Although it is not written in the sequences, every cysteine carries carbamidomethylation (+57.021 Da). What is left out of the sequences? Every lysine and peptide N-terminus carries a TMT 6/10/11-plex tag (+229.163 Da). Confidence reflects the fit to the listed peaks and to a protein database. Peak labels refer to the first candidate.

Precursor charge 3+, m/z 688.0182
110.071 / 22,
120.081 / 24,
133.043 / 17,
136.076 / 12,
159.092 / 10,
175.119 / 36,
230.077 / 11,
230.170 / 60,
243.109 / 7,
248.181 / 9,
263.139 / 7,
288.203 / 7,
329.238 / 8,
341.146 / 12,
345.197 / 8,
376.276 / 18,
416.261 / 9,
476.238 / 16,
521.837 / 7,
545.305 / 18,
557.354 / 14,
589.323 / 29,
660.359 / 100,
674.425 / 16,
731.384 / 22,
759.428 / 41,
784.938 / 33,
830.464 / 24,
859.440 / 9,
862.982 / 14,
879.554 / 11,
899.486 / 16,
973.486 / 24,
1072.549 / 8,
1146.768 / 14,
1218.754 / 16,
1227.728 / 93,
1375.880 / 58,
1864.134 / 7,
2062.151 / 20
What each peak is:
133.04	immonium C(cam)
159.09	immonium W
175.12	y1
230.17	tag ion
243.11	NQ internal
288.20	y2
345.20	b1
416.26	y3
476.24	b2
545.31	y4
589.32	b3
660.36	b4
731.38	y5
759.43	b5
830.46	b6
859.44	y6
973.49	y7
1072.55	y8
Top candidate: DMLAVACVNQWEQLR (99%)
Mods: only the fixed ones
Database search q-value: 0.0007
Measured neutral mass: 2061.033 Da

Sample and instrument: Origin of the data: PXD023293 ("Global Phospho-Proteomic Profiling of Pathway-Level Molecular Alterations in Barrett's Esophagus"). Sample source (organism): Homo sapiens. Conditions of this sample: material: esophageal biopsy; multiplexed: Barrett's esophagus, paired adjacent normal and non-Barrett's control biopsies. The protease used was trypsin. The spectra were recorded on Q Exactive HF-X. Peaks come from MaxQuant's processed lists, in which most multiply charged fragments are given as 1+.